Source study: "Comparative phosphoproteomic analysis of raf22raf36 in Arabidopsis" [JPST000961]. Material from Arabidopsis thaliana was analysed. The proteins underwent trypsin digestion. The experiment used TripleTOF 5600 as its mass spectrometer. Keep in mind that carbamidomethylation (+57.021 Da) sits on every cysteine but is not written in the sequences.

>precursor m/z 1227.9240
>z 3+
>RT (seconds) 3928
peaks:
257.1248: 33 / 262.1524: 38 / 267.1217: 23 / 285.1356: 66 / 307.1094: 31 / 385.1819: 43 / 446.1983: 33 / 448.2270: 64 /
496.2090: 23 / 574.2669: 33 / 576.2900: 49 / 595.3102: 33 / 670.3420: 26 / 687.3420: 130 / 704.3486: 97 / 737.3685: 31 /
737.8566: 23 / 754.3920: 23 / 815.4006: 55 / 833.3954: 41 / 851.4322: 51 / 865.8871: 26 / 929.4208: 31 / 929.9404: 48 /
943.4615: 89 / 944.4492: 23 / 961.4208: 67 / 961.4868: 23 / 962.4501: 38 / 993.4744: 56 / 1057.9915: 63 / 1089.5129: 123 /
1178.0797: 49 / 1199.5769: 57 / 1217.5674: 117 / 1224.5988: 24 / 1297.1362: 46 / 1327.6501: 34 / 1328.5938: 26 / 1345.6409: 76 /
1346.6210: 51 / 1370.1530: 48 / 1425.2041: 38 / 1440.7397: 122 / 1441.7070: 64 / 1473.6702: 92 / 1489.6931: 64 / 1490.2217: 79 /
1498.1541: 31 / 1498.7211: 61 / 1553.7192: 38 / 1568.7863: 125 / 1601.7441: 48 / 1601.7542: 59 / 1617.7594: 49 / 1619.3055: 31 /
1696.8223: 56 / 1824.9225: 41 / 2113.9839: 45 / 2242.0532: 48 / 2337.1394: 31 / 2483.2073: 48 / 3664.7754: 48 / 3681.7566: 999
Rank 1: GYPQQIQQQQQLQQQQQQQQQQQEQQWSR (prob. 0.99)
Mods: none
Elemental formula: C153H237N53O54
Theoretical neutral mass: 3680.7428 Da
Precursor mass error: +2.0 ppm
Share of listed intensity explained: 72%
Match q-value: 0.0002
Precursor neutral mass: 3680.750 Da
What each peak is: p = 3681.7566; b6 = 687.3420; b13 = 1568.7863; y8 = 1089.5129; b12 = 1440.7397; y9 = 1217.5674; y5 = 704.3486; y11 = 1473.6702; b8 = 943.4615; y10 = 1345.6409; y3 = 448.2270; y23-NH3++ = 1489.6931; b10 = 1199.5769; y15++ = 993.4744; b14 = 1696.8223; b7 = 815.4006; y4 = 576.2900; y18++ = 1178.0797; y21++ = 1370.1530; y12 = 1601.7441; y17 = 2242.0532; y19 = 2483.2073; y20-H2O++ = 1297.1362; y16 = 2113.9839; internal-QQQ = 385.1819; b15 = 1824.9225; y6 = 833.3954; y2 = 262.1524; b11 = 1327.6501; b4 = 446.1983; internal-QQ = 257.1248; b5 = 574.2669; y14++ = 929.4208; b19 = 2337.1394; y10-NH3 = 1328.5938